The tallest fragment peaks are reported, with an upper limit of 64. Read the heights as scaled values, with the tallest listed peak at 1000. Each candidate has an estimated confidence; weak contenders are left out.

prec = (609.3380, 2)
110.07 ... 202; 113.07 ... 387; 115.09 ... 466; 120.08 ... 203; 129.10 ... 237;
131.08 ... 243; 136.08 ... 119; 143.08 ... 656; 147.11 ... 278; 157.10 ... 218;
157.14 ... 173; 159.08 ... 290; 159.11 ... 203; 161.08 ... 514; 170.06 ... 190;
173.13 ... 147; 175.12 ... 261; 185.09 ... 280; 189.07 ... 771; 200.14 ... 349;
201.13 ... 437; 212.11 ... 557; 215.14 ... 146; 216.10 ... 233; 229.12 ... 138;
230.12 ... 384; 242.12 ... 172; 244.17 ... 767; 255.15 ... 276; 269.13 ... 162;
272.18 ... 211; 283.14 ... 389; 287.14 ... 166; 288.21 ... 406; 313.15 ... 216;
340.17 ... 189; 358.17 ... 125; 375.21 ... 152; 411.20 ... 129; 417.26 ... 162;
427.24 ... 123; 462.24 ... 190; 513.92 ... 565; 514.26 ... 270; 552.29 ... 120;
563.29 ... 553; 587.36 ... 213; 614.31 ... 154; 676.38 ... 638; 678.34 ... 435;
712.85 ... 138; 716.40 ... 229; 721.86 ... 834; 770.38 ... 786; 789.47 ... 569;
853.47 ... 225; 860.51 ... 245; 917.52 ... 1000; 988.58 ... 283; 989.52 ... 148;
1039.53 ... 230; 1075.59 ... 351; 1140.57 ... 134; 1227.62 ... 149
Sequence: AASAGALITSMPK
Match confidence: 99%
Modified residues: none; Molecular formula: C52H92N14O17S; Theoretical neutral mass: 1216.6486 Da; Precursor error: +10.6 ppm; Backbone bonds with an ion: 11 of 12; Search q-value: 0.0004; Cleavage: one end was not made by the enzyme
Annotated peaks: {"y1": 147.11, "y2": 244.17, "y3": 375.21, "y4": 462.24, "y5": 563.29, "y6": 676.38, "y7": 789.47, "y9": 917.52, "y11": 1075.59, "b2": 143.08, "b3": 230.12, "b5": 358.17, "y1-H2O": 129.10, "b3-H2O": 212.11, "b4-H2O": 283.14, "b5-H2O": 340.17, "b6-H2O": 411.20, "a2": 115.09, "SAG internal": 216.10, "ASAG internal": 287.14}

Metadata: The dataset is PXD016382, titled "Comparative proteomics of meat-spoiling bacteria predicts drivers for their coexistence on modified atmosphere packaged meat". Recorded for this sample: material: bacterial cells; medium: meat simulation medium; time: exponential growth phase. The protease here was trypsin. Instrument: Q Exactive HF-X; fragmentation: HCD.